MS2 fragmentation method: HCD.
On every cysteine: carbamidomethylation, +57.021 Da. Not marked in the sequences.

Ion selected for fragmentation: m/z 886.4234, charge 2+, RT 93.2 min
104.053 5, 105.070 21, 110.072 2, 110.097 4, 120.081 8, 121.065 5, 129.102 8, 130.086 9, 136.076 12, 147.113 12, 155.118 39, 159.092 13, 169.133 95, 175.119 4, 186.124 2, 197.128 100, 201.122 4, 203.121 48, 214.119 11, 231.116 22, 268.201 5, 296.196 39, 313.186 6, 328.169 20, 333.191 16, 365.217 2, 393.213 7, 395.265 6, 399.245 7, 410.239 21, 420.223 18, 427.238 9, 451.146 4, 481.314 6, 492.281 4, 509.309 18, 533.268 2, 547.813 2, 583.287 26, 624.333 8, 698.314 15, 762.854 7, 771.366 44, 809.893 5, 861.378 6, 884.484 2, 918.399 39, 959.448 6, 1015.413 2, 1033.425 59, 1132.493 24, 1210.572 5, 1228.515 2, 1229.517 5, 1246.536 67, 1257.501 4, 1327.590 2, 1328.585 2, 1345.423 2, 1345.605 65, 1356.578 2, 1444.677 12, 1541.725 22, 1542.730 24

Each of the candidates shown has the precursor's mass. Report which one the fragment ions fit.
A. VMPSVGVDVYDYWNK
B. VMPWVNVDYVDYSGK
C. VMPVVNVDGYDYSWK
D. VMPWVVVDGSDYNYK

Candidate C.

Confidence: 99%
Peak identities:
ion	m/z
imm M	104.05
y1-H2O	129.10
y1-NH3	130.09
imm Y	136.08
y1	147.11
imm W	159.09
internal PV-CO	169.13
internal VN-CO	186.12
internal PV	197.13
a2	203.12
internal VN	214.12
b2	231.12
internal PVV	296.20
internal VVN	313.19
b3	328.17
y2	333.19
a4	399.25
internal PVVN	410.24
y3	420.22
b4	427.24
internal DGYD	451.15
internal PVVNV	509.31
y4	583.29
internal PVVNVD	624.33
y5	698.31
y13-NH3++	762.85
y13++	771.37
y6	861.38
y7	918.40
y8-H2O	1015.41
y8	1033.43
y9	1132.49
y10-NH3	1229.52
y10	1246.54
y11-H2O	1327.59
y11-NH3	1328.59
y11	1345.61
y12	1444.68
y13	1541.73
y13 M+1	1542.73